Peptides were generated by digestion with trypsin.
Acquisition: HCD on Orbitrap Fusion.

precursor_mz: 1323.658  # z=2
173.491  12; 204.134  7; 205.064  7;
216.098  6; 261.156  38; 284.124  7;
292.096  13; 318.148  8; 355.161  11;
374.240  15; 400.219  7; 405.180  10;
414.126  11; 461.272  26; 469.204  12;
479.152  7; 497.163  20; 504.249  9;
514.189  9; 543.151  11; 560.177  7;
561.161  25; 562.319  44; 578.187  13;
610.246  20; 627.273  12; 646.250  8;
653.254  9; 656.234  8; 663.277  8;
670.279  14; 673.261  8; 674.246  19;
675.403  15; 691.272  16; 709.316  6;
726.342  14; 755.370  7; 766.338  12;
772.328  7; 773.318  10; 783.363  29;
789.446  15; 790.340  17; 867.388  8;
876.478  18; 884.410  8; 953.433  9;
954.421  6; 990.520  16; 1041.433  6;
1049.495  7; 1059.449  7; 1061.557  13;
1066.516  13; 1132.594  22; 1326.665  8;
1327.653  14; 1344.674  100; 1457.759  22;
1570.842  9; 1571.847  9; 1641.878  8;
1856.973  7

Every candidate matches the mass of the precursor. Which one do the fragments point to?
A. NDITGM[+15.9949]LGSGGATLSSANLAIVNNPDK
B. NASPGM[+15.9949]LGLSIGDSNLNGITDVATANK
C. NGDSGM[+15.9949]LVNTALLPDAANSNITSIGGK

C, i.e. NGDSGM[+15.9949]LVNTALLPDAANSNITSIGGK.

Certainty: 0.99
Marked peaks:
ion	m/z
y14	1344.674
y6	562.319
y3	261.156
y5	461.272
b6-NH3	561.161
y12	1132.594
y15	1457.759
b7-NH3	674.246
y9	876.478
b8	790.340
y10	990.520
b7	691.272
y4	374.240
y7	675.403
y8	789.446
b8-CH4SO	726.342
y14-NH3	1327.653
b6	578.187
SGM[+15.9949] internal	292.096
y11	1061.557
b7-CH4SO	627.273
PDAAN internal	469.204
b5-NH3	414.126
PDAA internal	355.161
b8-NH3	773.318
SGM[+15.9949]L internal	405.180
y16 isotope	1571.847
b6-CH4SO	514.189
y16	1570.842
a7	663.277
b7-H2O	673.261
GM[+15.9949]L internal	318.148
y14-H2O	1326.665
y17	1641.878
NTAL internal	400.219
y2	204.134
GM[+15.9949] internal	205.064
b11-NH3	1059.449
b8-H2O	772.328
PDA internal	284.124
y19	1856.973
b6-H2O	560.177
NT internal	216.098